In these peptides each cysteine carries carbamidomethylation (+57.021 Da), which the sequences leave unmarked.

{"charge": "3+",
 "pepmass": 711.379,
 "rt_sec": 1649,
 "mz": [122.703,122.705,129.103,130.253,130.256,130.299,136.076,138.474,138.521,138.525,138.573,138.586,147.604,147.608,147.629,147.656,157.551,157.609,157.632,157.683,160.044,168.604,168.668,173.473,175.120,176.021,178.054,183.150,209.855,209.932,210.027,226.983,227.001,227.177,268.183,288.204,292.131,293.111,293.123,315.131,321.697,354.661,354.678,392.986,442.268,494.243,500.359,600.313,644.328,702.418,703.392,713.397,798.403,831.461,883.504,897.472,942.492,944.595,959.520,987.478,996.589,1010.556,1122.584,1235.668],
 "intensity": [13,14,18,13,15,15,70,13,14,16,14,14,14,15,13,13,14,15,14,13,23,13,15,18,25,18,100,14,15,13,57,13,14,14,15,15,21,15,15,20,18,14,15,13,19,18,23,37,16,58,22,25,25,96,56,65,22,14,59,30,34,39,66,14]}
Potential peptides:
1) SKEIDAPGVIYQESDLVIR - 99%
PTMs: none
Calculated mass: 2131.1161 Da
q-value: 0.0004
Protein match: Ribonuclease G (rne, Q1PY04)
Location: 211-229
Observed mass: 2131.115 Da
Matched peaks:
831.461 → y7+
136.076 → immonium Y
1122.584 → y9+
897.472 → b9+
959.520 → y8+
702.418 → y6+
1010.556 → b10+
798.403 → b8+
175.120 → y1+
500.359 → y4+
942.492 → y8-NH3+
644.328 → b6+
288.204 → y2+
1235.668 → y10+

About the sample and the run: Material from Candidatus Kuenenia stuttgartensis was analysed. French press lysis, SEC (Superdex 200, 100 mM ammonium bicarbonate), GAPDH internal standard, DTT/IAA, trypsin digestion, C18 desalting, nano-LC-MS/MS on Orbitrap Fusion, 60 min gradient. Experimental condition: run type: fraction series; strain: CSTR1; material: cell extract; extract: size exclusion fraction F4 (0.5 mL); fraction: F4. Peptides were produced with trypsin as the protease. Acquisition details: instrument Orbitrap Fusion, fragmentation HCD.